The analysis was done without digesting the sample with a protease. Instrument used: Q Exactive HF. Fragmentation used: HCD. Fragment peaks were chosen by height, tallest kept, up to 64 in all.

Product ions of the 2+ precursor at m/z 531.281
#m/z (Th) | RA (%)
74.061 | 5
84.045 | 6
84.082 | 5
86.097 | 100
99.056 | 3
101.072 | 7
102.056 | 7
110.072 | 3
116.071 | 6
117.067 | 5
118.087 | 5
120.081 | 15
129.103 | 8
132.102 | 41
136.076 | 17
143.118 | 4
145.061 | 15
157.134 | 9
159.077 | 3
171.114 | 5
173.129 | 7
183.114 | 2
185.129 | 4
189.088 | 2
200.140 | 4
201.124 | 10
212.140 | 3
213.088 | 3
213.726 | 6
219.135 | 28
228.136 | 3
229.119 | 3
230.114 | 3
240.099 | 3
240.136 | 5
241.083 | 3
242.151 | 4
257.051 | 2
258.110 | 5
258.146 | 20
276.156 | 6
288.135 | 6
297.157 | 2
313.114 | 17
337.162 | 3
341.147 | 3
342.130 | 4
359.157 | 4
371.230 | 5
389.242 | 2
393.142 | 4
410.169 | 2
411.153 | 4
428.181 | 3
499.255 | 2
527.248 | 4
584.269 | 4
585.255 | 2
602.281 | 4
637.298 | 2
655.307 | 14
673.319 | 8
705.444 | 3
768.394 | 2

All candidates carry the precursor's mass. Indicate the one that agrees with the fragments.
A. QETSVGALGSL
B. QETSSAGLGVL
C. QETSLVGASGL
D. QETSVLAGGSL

Option A: QETSVGALGSL.

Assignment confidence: 99%
Peak labels:
ion	m/z
imm T	74.061
imm E-18	84.045
imm L/I	86.097
a1	101.072
imm E	102.056
internal GS-28	117.067
y1	132.102
internal LG-28	143.118
internal GS	145.061
internal AL-28	157.134
internal LG	171.114
internal AL	185.129
internal TS	189.088
y2-18	201.124
y2	219.135
internal VGA	228.136
a2	230.114
b2-18	240.099
b2-17	241.083
internal GAL	242.151
b2	258.110
y3-18	258.146
y3	276.156
b3-18	341.147
b3-17	342.130
b3	359.157
y4-18	371.230
y4	389.242
b4-18	428.181
b5-18	527.248
b6-18	584.269
b6-17	585.255
b6	602.281
b7-18	655.307
b7	673.319
b8-18	768.394